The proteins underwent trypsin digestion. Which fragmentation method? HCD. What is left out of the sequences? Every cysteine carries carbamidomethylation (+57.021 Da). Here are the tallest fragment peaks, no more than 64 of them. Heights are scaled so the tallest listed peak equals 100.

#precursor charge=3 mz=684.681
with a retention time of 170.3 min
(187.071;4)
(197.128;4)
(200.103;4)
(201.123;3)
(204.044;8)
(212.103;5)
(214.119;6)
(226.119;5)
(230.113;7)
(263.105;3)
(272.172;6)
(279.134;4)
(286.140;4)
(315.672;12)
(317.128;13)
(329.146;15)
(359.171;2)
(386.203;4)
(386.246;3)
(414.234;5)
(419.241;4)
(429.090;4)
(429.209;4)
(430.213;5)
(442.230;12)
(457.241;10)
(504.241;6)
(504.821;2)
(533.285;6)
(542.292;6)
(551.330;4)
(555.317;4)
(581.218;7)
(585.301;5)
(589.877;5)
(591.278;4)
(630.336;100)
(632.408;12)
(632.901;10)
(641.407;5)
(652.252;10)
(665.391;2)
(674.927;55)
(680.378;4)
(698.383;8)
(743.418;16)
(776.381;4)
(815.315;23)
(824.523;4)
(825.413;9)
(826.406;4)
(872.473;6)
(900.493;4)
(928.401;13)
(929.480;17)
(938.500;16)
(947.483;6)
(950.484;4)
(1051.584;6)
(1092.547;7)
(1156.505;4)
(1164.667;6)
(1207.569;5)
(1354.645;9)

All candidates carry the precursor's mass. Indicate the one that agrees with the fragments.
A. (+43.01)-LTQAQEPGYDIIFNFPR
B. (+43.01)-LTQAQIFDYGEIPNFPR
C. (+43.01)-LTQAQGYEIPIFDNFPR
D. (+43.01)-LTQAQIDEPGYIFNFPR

Best fit: B

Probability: 0.99
Matched peaks: y2 = 272.17, y5²⁺ = 315.67, int(PNF) = 359.17, b3 = 386.20, y3 = 419.24, int(TQAQ) = 429.21, b4 = 457.24, y4 = 533.29, b5 = 585.30, y5 = 630.34, b6-H2O = 680.38, b6 = 698.38, y6 = 743.42, y8 = 929.48, y9 = 1092.55, y10 = 1207.57, y11 = 1354.65